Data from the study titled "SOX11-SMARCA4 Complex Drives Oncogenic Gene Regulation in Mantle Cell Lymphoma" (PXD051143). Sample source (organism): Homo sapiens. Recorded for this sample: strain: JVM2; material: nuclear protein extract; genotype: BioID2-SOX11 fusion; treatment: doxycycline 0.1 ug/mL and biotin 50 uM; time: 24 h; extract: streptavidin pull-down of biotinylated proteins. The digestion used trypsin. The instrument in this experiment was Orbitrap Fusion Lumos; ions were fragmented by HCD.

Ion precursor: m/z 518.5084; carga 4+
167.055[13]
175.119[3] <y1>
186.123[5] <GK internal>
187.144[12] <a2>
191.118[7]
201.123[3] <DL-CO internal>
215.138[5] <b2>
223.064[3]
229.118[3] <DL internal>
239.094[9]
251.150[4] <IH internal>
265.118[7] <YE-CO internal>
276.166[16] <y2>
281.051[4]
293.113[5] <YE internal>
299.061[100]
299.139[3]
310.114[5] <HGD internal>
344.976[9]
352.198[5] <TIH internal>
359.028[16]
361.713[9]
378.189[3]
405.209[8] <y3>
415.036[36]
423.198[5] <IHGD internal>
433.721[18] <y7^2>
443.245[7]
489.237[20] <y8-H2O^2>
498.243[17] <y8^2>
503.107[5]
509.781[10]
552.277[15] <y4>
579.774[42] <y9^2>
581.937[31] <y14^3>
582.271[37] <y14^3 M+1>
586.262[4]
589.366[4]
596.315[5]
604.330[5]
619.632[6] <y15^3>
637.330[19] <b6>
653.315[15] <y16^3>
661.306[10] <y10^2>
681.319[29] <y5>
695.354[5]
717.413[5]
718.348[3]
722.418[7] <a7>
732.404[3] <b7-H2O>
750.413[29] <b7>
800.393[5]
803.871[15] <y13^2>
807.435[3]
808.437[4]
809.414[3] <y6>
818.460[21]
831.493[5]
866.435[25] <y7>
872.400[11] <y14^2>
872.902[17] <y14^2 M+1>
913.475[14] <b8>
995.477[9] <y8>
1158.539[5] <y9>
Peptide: LTIHGDLYYEGKEFETR (confidence 99%)
Modified residues: none
Cleavages seen: 15 of 16
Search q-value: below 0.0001
Species: Homo sapiens
Observed mass: 2070.004 Da
Order not shown by the fragments: G5-D6